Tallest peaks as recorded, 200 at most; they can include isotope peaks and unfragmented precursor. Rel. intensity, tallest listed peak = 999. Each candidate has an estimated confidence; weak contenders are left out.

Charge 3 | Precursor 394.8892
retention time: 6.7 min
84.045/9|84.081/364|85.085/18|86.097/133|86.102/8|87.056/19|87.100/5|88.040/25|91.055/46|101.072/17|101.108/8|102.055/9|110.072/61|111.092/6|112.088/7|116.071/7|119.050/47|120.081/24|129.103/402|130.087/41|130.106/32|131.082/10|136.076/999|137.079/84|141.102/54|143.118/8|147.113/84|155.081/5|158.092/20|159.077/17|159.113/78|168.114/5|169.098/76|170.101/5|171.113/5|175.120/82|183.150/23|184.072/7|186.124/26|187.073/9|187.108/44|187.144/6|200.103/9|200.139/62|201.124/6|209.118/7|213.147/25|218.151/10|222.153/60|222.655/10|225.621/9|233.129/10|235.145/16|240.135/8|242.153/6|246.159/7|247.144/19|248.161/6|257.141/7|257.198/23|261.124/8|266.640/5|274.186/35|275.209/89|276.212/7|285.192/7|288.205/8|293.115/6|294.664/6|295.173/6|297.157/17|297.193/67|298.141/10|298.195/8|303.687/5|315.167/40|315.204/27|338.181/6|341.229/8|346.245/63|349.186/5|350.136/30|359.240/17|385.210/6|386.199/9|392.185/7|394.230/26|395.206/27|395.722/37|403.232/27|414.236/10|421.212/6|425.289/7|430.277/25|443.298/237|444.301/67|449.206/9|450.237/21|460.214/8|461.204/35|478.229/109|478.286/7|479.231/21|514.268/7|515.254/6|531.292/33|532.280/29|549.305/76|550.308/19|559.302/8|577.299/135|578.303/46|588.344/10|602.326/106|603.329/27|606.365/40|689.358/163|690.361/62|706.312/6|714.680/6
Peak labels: 147.113 is y1 +K; 275.209 is y2 +K; 346.245 is y3 +A; 443.298 is y4 +P; 222.153 is y4++; 606.365 is y5 +Y; 303.687 is y5++; 186.124 is b2 +KG; 315.167 is b3 +E; 478.229 is b4 +Y; 577.299 is b5 +V; 129.103 is y1-H2O; 130.087 is y1-NH3; 257.198 is y2-H2O; 425.289 is y4-H2O; 295.173 is y5-NH3++; 168.114 is b2-H2O; 169.098 is b2-NH3; 297.157 is b3-H2O; 298.141 is b3-NH3; 461.204 is b4-NH3; 101.108 is a1; 450.237 is a4; 549.305 is a5; 159.077 is GE-CO internal; 187.073 is GE internal; 200.139 is AK internal; 233.129 is YP-CO internal; 261.124 is YP internal; 293.115 is EY internal; 297.193 is PAK internal; 350.136 is GEY internal; 392.185 is EYV internal; 449.206 is GEYV internal; 84.045 is immonium E-H2O; 84.081 is immonium K-NH3; 102.055 is immonium E; 136.076 is immonium Y; 85.085 is immonium K-NH3 iso1; 130.106 is y1-H2O iso1; 137.079 is immonium Y iso1; 170.101 is b2-NH3 iso1; 222.655 is y4++ iso1; 276.212 is y2 iso1; 298.195 is PAK internal iso1; 444.301 is y4 iso1; 479.231 is b4 iso1; 550.308 is a5 iso1; 578.303 is b5 iso1
What it could be:
1. KGEYVYPAKK (prob. 99%)
Molecular formula: C56H87N13O15
Calculated mass: 1181.6445 Da
Error: +1.1 ppm
Backbone bonds with an ion: 8 of 9
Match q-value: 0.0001
From protein: Putative helicase MOV-10 (Mov10, P23249)
Position in protein: 603-612
Species: Mus musculus
Measured neutral mass: 1181.646 Da
Residues the ladder does not order: K1-G2

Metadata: The sample originates from Mus musculus. Experimental condition: strain: GAN-KP gastric cancer cells; material: extracellular vesicles from conditioned medium. Protein cleavage by trypsin. Acquired on Q Exactive.